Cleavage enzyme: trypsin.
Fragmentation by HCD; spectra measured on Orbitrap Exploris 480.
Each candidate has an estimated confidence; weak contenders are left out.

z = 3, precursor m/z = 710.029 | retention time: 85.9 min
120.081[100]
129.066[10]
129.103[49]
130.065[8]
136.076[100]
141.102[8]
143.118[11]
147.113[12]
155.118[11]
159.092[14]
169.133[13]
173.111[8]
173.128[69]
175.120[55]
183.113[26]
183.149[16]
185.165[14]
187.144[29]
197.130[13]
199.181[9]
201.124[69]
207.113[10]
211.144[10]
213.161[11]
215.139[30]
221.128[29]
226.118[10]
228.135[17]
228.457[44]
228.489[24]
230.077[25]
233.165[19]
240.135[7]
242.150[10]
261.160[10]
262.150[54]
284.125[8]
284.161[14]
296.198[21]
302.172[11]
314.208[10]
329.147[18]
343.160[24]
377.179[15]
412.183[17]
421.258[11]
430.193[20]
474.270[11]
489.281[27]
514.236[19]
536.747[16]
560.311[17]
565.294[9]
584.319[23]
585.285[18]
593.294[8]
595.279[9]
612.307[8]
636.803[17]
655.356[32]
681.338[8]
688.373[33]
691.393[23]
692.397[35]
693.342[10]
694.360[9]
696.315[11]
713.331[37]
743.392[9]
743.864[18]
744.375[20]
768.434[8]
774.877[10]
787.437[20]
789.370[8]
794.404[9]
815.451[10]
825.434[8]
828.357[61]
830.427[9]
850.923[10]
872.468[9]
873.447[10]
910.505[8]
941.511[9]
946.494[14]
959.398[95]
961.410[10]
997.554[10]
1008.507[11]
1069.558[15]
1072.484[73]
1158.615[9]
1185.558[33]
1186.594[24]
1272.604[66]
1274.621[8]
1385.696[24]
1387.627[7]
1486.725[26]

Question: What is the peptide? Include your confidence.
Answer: LSLNDVTLSLLMDQAHDSR 99%

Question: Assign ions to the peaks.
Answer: a2 (173.128) | y1 (175.120) | b2-H2O (183.113) | internal TL-CO (187.144) | internal TL-H2O (197.130) | b2 (201.124) | internal TL (215.139) | internal LN (228.135) | internal ND (230.077) | y2 (262.150) | internal TLS-H2O (284.161) | b3-H2O (296.198) | internal TLS (302.172) | b3 (314.208) | internal NDV (329.147) | internal LND (343.160) | y3 (377.179) | internal SLND (430.193) | y4 (514.236) | y9^2+ (536.747) | y5 (585.285) | y10^2+ (593.294) | y11^2+ (636.803) | y12^2+ (693.342) | y6-NH3 (696.315) | y6 (713.331) | b7 (743.392) | y13^2+ (743.864) | y7 (828.357) | y15^2+ (850.923) | y8 (959.398) | y9 (1072.484) | y10 (1185.558) | y11 (1272.604) | y12 (1385.696) | y13 (1486.725)

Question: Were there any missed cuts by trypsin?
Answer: There are none.